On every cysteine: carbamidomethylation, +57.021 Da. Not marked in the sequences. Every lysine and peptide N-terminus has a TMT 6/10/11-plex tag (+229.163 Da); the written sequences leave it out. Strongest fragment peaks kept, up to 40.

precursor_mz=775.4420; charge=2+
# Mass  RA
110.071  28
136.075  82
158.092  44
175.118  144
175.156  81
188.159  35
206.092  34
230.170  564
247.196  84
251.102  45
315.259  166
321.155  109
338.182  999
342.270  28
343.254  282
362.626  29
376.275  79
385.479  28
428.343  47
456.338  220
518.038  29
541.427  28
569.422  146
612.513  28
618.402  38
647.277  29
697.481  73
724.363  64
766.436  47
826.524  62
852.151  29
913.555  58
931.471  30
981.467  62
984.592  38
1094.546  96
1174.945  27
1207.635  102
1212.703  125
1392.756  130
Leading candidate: IIIQESALDYR [secure]
PTMs: only the fixed ones
Elemental formula: C67[13C]4H117N16[15N]O21
Calculated mass: 1548.8714 Da
Backbone bonds with an ion: 9 of 10
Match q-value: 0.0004
From protein: Golgi apparatus protein 1 (Glg1, Q61543)
Protein's organism: Mus musculus
Measured neutral mass: 1548.869 Da
Order taken from the database: L8-D9
Interpreted peaks: immonium Y (136.075) | y1-NH3+ (158.092) | y1+ (175.118) | whole tag (230.170) | a1+ (315.259) | y2-NH3+ (321.155) | y2+ (338.182) | b1+ (343.254) | a2+ (428.343) | b2+ (456.338) | a3+ (541.427) | b3+ (569.422) | b4+ (697.481) | y6+ (724.363) | parent-H2O++ (766.436) | b5+ (826.524) | b6+ (913.555) | y8+ (981.467) | b7+ (984.592) | y9+ (1094.546) | y10+ (1207.635) | b9+ (1212.703)

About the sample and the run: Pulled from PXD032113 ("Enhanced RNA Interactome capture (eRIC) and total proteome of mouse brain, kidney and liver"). Species sampled: Mus musculus. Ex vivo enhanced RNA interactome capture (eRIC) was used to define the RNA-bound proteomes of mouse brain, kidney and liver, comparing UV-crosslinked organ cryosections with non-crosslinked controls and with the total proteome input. The digestion used trypsin. Spectra from Orbitrap Fusion Lumos.